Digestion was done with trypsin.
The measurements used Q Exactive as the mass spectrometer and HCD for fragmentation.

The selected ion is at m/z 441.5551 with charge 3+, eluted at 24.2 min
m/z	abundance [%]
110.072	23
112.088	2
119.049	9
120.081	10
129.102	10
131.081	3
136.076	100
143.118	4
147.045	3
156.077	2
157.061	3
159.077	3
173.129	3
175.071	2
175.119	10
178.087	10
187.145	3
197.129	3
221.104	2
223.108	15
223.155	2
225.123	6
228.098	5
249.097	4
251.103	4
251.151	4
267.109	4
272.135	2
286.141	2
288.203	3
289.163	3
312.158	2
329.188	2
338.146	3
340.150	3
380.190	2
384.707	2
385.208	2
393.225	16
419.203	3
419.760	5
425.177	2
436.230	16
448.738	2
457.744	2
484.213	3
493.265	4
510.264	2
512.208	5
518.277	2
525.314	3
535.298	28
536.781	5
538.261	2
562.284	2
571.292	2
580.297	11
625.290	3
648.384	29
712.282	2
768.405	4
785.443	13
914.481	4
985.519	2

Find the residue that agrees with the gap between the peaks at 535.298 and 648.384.
Peak-to-peak difference 113.086; matches leucine or isoleucine (L/I), residue mass 113.084.

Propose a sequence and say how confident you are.
YSSAEHLVFNR [firm]

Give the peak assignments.
* 136.076 = imm. Y
* 648.384 = y5
* 535.298 = y4
* 110.072 = imm. H
* 393.225 = y6^2
* 436.230 = y3
* 223.108 = a2
* 785.443 = y6
* 580.297 = y10^2
* 120.081 = imm. F
* 175.119 = y1
* 536.781 = y9^2
* 251.151 = internal HL
* 914.481 = y7
* 493.265 = y8^2
* 267.109 = internal EH
* 251.103 = b2
* 249.097 = internal EH-H2O
* 338.146 = internal AEH
* 157.061 = internal SS-H2O
* 131.081 = internal SA-CO
* 159.077 = internal SA
* 419.203 = y3-NH3
* 289.163 = y2
* 985.519 = y8
* 457.744 = y7^2
* 175.071 = internal SS
* 112.088 = imm. R-NH3
* 448.738 = y7-H2O^2
* 272.135 = y2-NH3
* 425.177 = internal SAEH
* 380.190 = internal EHL
* 571.292 = y10-H2O^2
* 518.277 = y4-NH3
* 223.155 = internal HL-CO

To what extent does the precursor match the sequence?
The calculated value is m/z 441.5544, and the resulting error is +1.5 ppm.

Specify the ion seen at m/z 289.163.
Assignment for m/z 289.163: y2, i.e. the last 2 residues (NR), charge 1+.